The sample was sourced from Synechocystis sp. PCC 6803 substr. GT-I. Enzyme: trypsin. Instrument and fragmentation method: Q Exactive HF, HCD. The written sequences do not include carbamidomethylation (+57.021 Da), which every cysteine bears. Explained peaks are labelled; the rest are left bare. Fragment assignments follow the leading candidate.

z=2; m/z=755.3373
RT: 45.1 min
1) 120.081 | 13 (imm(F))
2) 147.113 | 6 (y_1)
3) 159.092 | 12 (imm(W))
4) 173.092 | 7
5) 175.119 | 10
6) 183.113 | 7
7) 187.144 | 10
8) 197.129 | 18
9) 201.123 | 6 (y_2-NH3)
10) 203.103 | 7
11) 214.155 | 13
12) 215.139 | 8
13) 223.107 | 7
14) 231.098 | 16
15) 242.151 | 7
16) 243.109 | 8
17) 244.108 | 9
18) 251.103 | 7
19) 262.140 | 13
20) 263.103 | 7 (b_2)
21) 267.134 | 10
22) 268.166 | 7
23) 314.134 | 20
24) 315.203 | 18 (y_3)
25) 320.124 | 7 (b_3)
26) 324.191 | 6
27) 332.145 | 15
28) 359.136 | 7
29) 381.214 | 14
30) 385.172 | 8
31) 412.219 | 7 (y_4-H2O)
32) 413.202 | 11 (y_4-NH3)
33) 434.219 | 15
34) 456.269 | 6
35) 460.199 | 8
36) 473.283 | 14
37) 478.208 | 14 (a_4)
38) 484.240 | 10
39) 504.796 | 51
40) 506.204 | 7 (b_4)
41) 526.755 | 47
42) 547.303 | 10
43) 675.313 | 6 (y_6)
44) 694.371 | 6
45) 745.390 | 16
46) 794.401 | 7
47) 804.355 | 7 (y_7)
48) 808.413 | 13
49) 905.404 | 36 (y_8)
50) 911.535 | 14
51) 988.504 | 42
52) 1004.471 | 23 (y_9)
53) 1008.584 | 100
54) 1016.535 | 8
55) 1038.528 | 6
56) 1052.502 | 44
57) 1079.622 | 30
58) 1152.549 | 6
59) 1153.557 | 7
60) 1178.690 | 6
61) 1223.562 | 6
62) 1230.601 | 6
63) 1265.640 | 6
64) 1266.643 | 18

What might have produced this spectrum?
FDGWVTEMNDPAK 99%
Likely interfering peptide: LTAGNPM[+15.9949]NFLGMAR, 2+, precursor 754.87. Ions: y_1 175.119, b_2 215.139, y_4 434.219, y_5 547.303, y_6 694.371, y_7 808.413, y_9 1052.502, y_11 1223.562